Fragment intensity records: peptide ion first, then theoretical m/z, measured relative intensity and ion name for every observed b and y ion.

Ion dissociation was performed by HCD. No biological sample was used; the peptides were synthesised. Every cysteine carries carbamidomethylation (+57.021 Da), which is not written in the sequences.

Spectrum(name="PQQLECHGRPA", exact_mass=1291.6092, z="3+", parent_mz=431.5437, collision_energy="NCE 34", peakList=[(172.108, 2, "y_3^2"), (187.108, 35, "y_2"), (226.119, 33, "b_2"), (269.148, 31, "y_5^2"), (343.209, 8, "y_3"), (349.164, 26, "y_6^2"), (354.177, 30, "b_3"), (400.230, 100, "y_4"), (413.685, 8, "y_7^2"), (467.261, 11, "b_4"), (470.227, 13, "y_8^2"), (534.256, 5, "y_9^2"), (537.289, 63, "y_5"), (553.762, 3, "b_9^2"), (596.304, 6, "b_5"), (697.320, 45, "y_6"), (826.362, 33, "y_7"), (939.447, 27, "y_8")])

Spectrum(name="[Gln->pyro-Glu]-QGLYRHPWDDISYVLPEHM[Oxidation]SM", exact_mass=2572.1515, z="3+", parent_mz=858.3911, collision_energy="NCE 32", peakList=[(150.058, 2, "y_1"), (369.688, 5, "b_6^2"), (374.144, 4, "y_6^2"), (384.126, 5, "y_3"), (511.254, 6, "b_8^2"), (521.185, 17, "y_4"), (568.767, 19, "b_9^2"), (601.309, 19, "b_5"), (626.281, 100, "b_10^2"), (650.227, 3, "y_5"), (682.823, 14, "b_11^2"), (726.339, 24, "b_12^2"), (738.368, 48, "b_6"), (747.280, 38, "y_6"), (807.870, 6, "b_13^2"), (857.405, 5, "b_14^2"), (860.364, 16, "y_7"), (959.432, 5, "y_8"), (1021.500, 3, "b_8"), (1122.496, 4, "y_9"), (1136.527, 5, "b_9"), (1209.528, 5, "y_10"), (1251.554, 10, "b_10"), (1364.638, 2, "b_11"), (1451.670, 3, "b_12"), (1614.734, 2, "b_13")])

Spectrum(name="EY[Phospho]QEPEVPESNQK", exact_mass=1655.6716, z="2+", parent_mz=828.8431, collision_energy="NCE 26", peakList=[(275.171, 1, "y_2"), (373.080, 7, "b_2"), (476.246, 4, "y_4"), (501.138, 12, "b_3"), (514.256, 5, "y_9^2"), (630.181, 23, "b_4"), (702.342, 100, "y_6"), (801.410, 10, "y_7"), (856.276, 2, "b_6"), (930.453, 2, "y_8"), (955.344, 21, "b_7"), (1027.505, 95, "y_9"), (1156.548, 10, "y_10"), (1284.607, 4, "y_11")])